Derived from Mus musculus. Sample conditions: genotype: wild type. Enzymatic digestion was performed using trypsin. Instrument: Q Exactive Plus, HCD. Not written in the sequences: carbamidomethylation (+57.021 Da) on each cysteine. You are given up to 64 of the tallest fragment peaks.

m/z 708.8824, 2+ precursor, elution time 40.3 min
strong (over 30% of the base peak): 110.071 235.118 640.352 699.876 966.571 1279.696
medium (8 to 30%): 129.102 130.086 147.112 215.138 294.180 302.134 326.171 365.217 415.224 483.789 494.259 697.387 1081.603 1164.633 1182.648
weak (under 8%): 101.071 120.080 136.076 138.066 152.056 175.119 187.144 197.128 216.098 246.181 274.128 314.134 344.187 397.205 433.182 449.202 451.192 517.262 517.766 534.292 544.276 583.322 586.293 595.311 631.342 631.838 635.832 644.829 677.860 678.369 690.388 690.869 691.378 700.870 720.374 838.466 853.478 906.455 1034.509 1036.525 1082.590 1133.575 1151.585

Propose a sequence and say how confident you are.
HPTDIRPPEQVK
How sure: 99%
Alternatives: none found

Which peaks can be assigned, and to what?
147.11 -> y1 | 246.18 -> y2 | 697.39 -> y6 | 966.57 -> y8 | 483.79 -> y8^2 | 1081.60 -> y9 | 1182.65 -> y10 | 1279.70 -> y11 | 640.35 -> y11^2 | 235.12 -> b2 | 451.19 -> b4 | 720.37 -> b6 | 586.29 -> b10^2 | 635.83 -> b11^2 | 129.10 -> y1-18 | 130.09 -> y1-17 | 1164.63 -> y10-18 | 631.34 -> y11-18^2 | 631.84 -> y11-17^2 | 433.18 -> b4-18 | 699.88 -> p-18^2 | 314.13 -> int PTD | 583.32 -> int PTDIR | 101.07 -> immonium Q | 110.07 -> immonium H

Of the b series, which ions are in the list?
b2, b4, b6, b10 and b11.

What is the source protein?
Neurofilament heavy polypeptide (Nefh, P19246), residues 847 to 858.

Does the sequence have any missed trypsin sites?
No.

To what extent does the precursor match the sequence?
Since the calculated m/z is 708.8833, the error works out to -1.3 ppm.